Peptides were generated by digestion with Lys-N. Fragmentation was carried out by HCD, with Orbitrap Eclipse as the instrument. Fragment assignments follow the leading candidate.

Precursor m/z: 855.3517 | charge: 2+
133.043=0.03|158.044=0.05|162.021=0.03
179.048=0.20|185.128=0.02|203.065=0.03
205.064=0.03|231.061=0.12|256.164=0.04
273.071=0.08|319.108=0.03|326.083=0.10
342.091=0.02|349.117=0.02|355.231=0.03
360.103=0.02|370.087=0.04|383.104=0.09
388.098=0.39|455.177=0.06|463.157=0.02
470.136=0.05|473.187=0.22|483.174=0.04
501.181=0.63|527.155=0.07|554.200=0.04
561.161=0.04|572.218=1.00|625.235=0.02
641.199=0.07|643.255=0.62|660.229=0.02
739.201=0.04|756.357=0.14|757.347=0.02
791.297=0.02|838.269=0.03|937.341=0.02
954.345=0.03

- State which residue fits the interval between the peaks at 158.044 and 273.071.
  A gap of 115.027 fits aspartate (D), residue mass 115.027.

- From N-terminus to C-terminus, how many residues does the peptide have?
  16 residues.

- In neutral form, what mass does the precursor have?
  The calculation (m/z − 1.00728) × 2 returns 1708.689 Da.

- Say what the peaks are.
  133.043: C(cam) immonium, 158.044: b1+, 179.048: y1+, 185.128: IA internal, 203.065: DD-CO internal, 205.064: GM(ox) internal, 231.061: DD internal, 256.164: IAA internal, 273.071: b2+, 319.108: y3-CH4SO+, 326.083: y2+, 349.117: GSGM(ox) internal, 355.231: AALV internal, 360.103: a3+, 370.087: b3-H2O+, 383.104: y3+, 388.098: b3+, 463.157: y5-CH4SO+, 470.136: y4+, 473.187: a4+, 483.174: b4-H2O+, 501.181: b4+, 527.155: y5+, 572.218: b5+, 641.199: y6+, 643.255: b6+, 739.201: y7-NH3+, 791.297: y8-CH4SO+, 838.269: y8-NH3+, 937.341: y9-NH3+

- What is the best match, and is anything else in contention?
  1. (ac)-DDDIAALVVDNGSGM(ox)C(cam) (prob. 99%)

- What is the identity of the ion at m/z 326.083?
  m/z 326.083 is labelled y2+, which refers to the last 2 residues (MC), charge 1+.